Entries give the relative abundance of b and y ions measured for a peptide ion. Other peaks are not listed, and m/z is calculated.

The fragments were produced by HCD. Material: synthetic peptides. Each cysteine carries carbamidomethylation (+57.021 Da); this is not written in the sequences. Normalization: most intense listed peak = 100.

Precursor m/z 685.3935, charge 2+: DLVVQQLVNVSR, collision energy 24
175.119; 8% y1 / 229.118; 53% b2 / 262.151; 28% y2 / 328.187; 87% b3 / 361.219; 6% y3 / 427.255; 27% b4 / 472.270; 14% y8^2 / 475.262; 34% y4 / 521.804; 28% y9^2 / 555.314; 8% b5
571.338; 16% y10^2 / 574.331; 36% y5 / 683.372; 14% b6 / 687.415; 35% y6 / 796.456; 15% b7 / 815.473; 61% y7 / 895.525; 14% b8 / 943.532; 100% y8 / 1042.600; 87% y9 / 1108.636; 11% b10
1141.669; 11% y10

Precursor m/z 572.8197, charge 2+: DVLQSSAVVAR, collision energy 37
175.119; 13% y1 / 215.103; 42% b2 / 246.156; 7% y2 / 328.187; 8% b3 / 345.224; 12% y3 / 444.293; 9% y4 / 515.330; 12% y5 / 543.277; 1% b5 / 602.362; 26% y6 / 689.394; 100% y7
800.415; 23% b8 / 817.453; 56% y8 / 930.537; 26% y9

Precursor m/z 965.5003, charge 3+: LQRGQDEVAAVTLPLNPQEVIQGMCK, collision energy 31
147.113; 8% y1 / 242.150; 16% b2 / 307.143; 34% y2 / 398.251; 6% b3 / 414.204; 18% b7^2 / 438.184; 8% y3 / 463.738; 40% b8^2 / 495.205; 48% y4 / 499.257; 88% b9^2 / 534.775; 100% b10^2
583.331; 8% b5 / 584.309; 21% b11^2 / 595.289; 35% y10^2 / 623.264; 39% y5 / 634.833; 48% b12^2 / 652.310; 7% y11^2 / 691.375; 6% b13^2 / 698.358; 26% b6 / 736.348; 46% y6 / 739.902; 4% b14^2
757.379; 35% y13^2 / 813.921; 5% y14^2 / 827.401; 33% b7 / 835.416; 23% y7 / 926.469; 40% b8 / 964.459; 23% y8 / 997.506; 50% b9 / 1068.543; 61% b10 / 1092.518; 6% y9 / 1167.612; 24% b11
1189.570; 92% y10 / 1268.659; 25% b12 / 1303.613; 31% y11 / 1381.743; 64% b13 / 1416.697; 7% y12 / 1513.750; 99% y13 / 1591.880; 5% b15 / 1705.923; 7% b16 / 1727.882; 6% y15

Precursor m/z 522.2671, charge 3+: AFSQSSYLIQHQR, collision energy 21
175.119; 1% y1 / 219.113; 14% b2 / 220.622; 1% y3^2 / 284.651; 1% y4^2 / 303.178; 1% y2 / 306.145; 2% b3 / 341.193; 1% y5^2 / 397.735; 1% y6^2 / 434.203; 1% b4 / 440.236; 1% y3
479.267; 1% y7^2 / 521.235; 1% b5 / 522.783; 6% y8^2 / 566.299; 13% y9^2 / 568.295; 2% y4 / 630.328; 9% y10^2 / 673.844; 100% y11^2 / 681.379; 1% y5 / 747.378; 4% y12^2 / 794.463; 1% y6
884.415; 1% b8 / 1044.558; 1% y8 / 1131.591; 1% y9

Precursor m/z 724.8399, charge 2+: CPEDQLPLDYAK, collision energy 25
147.113; 10% y1 / 218.150; 12% y2 / 258.091; 12% b2 / 381.213; 19% y3 / 387.133; 21% b3 / 474.263; 1% y8^2 / 496.240; 9% y4 / 502.160; 17% b4 / 596.298; 1% y10^2 / 609.324; 3% y5
630.219; 15% b5 / 644.825; 37% y11^2 / 706.377; 100% y6 / 743.303; 34% b6 / 819.461; 25% y7 / 840.356; 1% b7 / 947.520; 11% y8 / 953.440; 2% b8 / 1062.547; 19% y9 / 1068.467; 11% b9
1191.589; 15% y10 / 1231.530; 3% b10 / 1288.642; 3% y11 / 1302.567; 3% b11

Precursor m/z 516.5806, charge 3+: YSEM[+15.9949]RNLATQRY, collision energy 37
182.081; 20% y1 / 251.103; 18% b2 / 338.182; 9% y2 / 399.166; 5% b6^2 / 466.241; 20% y3 / 511.281; 15% y8^2 / 567.289; 100% y4 / 584.798; 22% y9^2 / 638.326; 84% y5 / 649.320; 29% y10^2
683.830; 8% b11^2 / 692.836; 70% y11^2 / 751.410; 16% y6 / 797.325; 20% b6 / 865.453; 17% y7

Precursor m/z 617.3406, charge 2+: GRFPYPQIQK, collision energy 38
147.113; 17% y1 / 214.130; 14% b2 / 275.171; 9% y2 / 311.161; 2% b5^2 / 359.687; 17% b6^2 / 361.198; 15% b3 / 388.255; 8% y3 / 423.716; 9% b7^2 / 458.251; 7% b4 / 516.314; 2% y4
613.367; 11% y5 / 621.314; 100% b5 / 718.367; 4% b6 / 776.430; 2% y6 / 846.426; 81% b7 / 873.483; 2% y7 / 959.510; 12% b8 / 1020.551; 1% y8 / 1087.568; 6% b9

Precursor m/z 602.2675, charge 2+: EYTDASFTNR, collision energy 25
175.119; 5% y1 / 289.162; 11% y2 / 293.113; 25% b2 / 312.659; 1% y5^2 / 348.177; 1% y6^2 / 390.210; 33% y3 / 394.161; 5% b3 / 405.691; 1% y7^2 / 456.215; 12% y8^2 / 509.188; 2% b4
537.278; 49% y4 / 537.746; 4% y9^2 / 580.225; 4% b5 / 624.310; 100% y5 / 667.257; 1% b6 / 695.347; 49% y6 / 810.374; 44% y7 / 814.325; 1% b7 / 911.422; 61% y8 / 915.373; 1% b8
1074.485; 1% y9

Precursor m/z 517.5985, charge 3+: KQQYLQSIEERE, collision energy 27
148.060; 17% y1 / 257.161; 2% b2 / 281.627; 1% y4^2 / 304.162; 5% y2 / 331.187; 11% b5^2 / 338.169; 10% y5^2 / 381.685; 3% y6^2 / 385.219; 13% b3 / 395.216; 7% b6^2 / 433.204; 25% y3
438.732; 10% b7^2 / 445.714; 3% y7^2 / 548.283; 58% b4 / 562.247; 100% y4 / 661.367; 44% b5 / 675.331; 30% y5 / 762.363; 81% y6 / 789.425; 9% b6 / 876.457; 12% b7 / 890.421; 15% y7